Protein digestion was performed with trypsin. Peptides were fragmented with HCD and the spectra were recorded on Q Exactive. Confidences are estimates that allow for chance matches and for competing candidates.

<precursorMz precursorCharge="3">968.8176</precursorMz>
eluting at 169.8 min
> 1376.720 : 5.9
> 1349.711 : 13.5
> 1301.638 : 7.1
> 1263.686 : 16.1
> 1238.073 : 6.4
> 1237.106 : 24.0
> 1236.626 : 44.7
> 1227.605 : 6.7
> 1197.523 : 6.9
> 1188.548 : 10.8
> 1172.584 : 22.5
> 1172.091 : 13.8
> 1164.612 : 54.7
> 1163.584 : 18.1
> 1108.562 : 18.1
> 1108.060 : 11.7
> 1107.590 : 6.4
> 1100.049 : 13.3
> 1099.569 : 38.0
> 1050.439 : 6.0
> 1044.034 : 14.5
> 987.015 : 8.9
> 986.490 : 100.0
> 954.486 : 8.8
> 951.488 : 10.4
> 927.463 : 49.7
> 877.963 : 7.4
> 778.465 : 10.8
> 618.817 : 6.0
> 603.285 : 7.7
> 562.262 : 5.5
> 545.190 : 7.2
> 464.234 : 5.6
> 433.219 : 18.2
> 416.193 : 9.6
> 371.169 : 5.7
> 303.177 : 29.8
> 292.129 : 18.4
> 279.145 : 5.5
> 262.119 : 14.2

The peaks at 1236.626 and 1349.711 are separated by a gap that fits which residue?
gap=113.085; residue=leucine or isoleucine (L/I); residue mass=113.084

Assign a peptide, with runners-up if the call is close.
  FNK[+43.0058]EQQNAFYEILHLPNLTEEQR: 90%

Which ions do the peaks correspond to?
303.177 y2 | 986.490 y8 | 1099.569 y9 | 1236.626 y10 | 618.817 y10²⁺ | 1349.711 y11 | 877.963 y14²⁺ | 951.488 y15²⁺ | 987.015 y16²⁺ | 1044.034 y17²⁺ | 1108.060 y18²⁺ | 1172.091 y19²⁺ | 262.119 b2 | 433.219 b3 | 562.262 b4 | 1172.584 b19²⁺ | 1237.106 b20²⁺ | 1301.638 b21²⁺ | 1227.605 y20-H2O²⁺ | 416.193 b3-NH3 | 1163.584 b19-H2O²⁺ | 371.169 int. QQN | 1108.562 y18²⁺ iso1

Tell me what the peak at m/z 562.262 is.
m/z 562.262 is assigned as b4, that is, the first 4 residues (FNKE), charge 1+.

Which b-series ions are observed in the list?
b2, b3, b4, b19, b20 and b21.

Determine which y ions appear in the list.
y2, y8, y9, y10, y11, y14, y15, y16, y17, y18 and y19.